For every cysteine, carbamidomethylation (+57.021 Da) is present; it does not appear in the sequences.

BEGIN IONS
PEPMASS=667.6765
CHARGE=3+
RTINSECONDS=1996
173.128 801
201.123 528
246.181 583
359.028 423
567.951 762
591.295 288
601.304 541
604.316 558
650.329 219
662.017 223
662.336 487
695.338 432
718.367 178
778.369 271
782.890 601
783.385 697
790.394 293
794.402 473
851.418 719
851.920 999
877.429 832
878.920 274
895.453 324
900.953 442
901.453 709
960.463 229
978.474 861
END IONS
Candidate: SIVHEEVTKTSQASEEVK - 99%
Monoisotopic mass: 2000.0062 Da | Matched intensity: 86% | Order taken from the database: S1-I2, S14-E16, V17-K18
Fragment assignments: a2 173.128, b2 201.123, y2 246.181, y15 3+ 567.951, y5 591.295, y11 2+ 604.316, y6 662.336, b6 695.338, y13 2+ 718.367, y14 2+ 782.890, y14 2+ M+1 783.385, y7 790.394, b7 794.402, y15 2+ 851.418, y15 2+ M+1 851.920, y8 877.429, b8 895.453, y16 2+ 900.953, y16 2+ M+1 901.453, y9-H2O 960.463, y9 978.474

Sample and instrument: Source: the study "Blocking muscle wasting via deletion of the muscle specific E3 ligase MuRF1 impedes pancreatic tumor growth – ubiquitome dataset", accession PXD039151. The analysed material came from Mus musculus. Experimental condition: material: tibialis anterior muscle (pooled); extract: diGly (K-ε-GG) ubiquitin remnant peptide enrichment. The protease used was trypsin. Mass spectrometer: Orbitrap Fusion Lumos. Fragmentation method: HCD.